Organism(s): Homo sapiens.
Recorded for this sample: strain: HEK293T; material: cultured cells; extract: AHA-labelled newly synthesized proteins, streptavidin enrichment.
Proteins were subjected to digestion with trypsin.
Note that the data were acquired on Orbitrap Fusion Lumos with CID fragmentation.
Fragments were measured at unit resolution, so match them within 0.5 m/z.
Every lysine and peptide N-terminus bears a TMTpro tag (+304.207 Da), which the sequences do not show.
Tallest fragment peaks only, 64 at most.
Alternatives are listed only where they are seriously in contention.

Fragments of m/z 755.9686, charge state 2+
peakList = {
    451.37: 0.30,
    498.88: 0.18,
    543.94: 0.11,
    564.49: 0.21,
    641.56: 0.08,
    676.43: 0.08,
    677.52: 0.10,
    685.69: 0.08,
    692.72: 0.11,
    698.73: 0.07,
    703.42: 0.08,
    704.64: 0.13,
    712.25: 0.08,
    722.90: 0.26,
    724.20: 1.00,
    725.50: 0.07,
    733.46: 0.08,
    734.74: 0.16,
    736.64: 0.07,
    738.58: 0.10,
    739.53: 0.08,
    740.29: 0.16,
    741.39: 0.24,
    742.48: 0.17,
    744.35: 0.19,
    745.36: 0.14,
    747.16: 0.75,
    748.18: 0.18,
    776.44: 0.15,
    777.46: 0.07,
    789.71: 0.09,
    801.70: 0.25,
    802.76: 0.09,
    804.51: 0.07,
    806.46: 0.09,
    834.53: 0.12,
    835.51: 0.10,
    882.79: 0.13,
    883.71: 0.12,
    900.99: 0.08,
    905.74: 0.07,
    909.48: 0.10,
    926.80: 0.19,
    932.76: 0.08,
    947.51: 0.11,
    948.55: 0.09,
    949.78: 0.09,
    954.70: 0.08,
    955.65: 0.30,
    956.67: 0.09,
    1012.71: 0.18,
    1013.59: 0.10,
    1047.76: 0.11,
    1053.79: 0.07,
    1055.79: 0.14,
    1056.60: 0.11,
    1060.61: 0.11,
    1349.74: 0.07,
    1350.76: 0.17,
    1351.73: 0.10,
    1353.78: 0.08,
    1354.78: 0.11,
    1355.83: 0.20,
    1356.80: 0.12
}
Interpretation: EELSAILK (99%)
Precursor error: -2.4 ppm
Explained intensity: 19%
Bonds covered: 4 of 7
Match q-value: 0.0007
Protein match: Chromodomain-helicase-DNA-binding protein 1 (CHD1, O14646)
Protein positions: 963-970
Species: Homo sapiens
Neutral mass: 1509.923 Da
Order taken from the database: E1-L3, S4-A5
What each peak is:
451.37 y1
564.49 y2
677.52 y3
676.43 b3
834.53 b5
947.51 b6
1060.61 b7
747.16 parent-H2O(2+)